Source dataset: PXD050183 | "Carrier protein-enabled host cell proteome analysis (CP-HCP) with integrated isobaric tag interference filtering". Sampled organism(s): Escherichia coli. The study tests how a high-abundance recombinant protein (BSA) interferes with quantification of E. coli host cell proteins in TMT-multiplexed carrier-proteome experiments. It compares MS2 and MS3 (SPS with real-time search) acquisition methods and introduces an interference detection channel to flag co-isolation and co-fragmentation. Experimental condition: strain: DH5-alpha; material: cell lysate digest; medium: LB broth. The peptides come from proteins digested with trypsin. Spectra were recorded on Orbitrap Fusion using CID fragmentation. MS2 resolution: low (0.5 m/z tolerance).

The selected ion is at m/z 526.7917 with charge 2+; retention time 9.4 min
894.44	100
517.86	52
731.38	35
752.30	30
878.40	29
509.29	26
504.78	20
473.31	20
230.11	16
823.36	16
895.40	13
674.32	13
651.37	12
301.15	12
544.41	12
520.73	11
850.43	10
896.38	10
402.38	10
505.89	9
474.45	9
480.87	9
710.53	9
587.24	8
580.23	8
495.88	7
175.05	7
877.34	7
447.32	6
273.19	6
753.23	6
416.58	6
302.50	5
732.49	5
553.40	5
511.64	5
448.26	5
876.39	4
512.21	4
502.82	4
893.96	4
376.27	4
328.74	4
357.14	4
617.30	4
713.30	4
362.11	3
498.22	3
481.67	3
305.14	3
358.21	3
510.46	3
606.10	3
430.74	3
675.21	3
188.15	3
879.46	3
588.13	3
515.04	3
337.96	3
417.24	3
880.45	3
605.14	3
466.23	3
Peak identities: 175.05 = y1 +R, 466.23 = y4 +SGF, 580.23 = y6 +GG, 651.37 = y7 +A, 752.30 = y8 +T, 301.15 = b1 +(+229.16)-A, 402.38 = b2 +T, 473.31 = b3 +A, 587.24 = b5 +GG, 674.32 = b6 +S, 731.38 = b7 +G, 878.40 = b8 +F, 305.14 = y2-NH3, 362.11 = y3-NH3, 512.21 = b4-H2O, 713.30 = b7-H2O, 273.19 = a1, 850.43 = a8, 517.86 = precursor-H2O^2, 588.13 = b5 13C, 675.21 = b6 13C, 732.49 = b7 13C, 753.23 = y8 13C, 879.46 = b8 13C
Candidate sequences:
#1 (+229.16)-ATAGGSGFR (confidence 99%)
Molecular formula: C42[13C]4H74N13[15N]O14
Calculated monoisotopic mass: 1051.5613 Da
Precursor mass error: +7.1 ppm
Explained intensity: 44%
Bond coverage: 7 of 8
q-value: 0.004
Peptide ends: one end was not made by the enzyme